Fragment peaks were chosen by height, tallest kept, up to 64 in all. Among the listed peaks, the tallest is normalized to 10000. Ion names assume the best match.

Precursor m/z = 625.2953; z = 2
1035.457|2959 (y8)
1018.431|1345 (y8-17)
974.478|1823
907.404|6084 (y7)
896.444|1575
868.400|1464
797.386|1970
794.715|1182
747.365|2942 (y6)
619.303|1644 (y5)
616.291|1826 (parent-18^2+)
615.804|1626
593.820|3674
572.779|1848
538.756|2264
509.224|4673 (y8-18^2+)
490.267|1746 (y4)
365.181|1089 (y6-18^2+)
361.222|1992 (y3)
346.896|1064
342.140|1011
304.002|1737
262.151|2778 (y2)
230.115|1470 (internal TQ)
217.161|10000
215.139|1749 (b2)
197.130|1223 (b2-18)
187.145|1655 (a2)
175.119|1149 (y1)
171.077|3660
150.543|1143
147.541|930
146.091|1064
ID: LTQC(+57.02)QEEVSR (confidence 99%)
PTMs: carbamidomethylation on C4
Elemental formula: C49H84N16O20S
Theoretical neutral mass: 1248.5769 Da
Intensity explained: 49%
Cleavages seen: 8 of 9
Protein's organism: Bos taurus

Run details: The biological material was derived from Bos taurus. Conditions of this sample: material: testes parenchyma. Proteolysis was carried out with trypsin. Instrument = Q Exactive; fragmentation = HCD.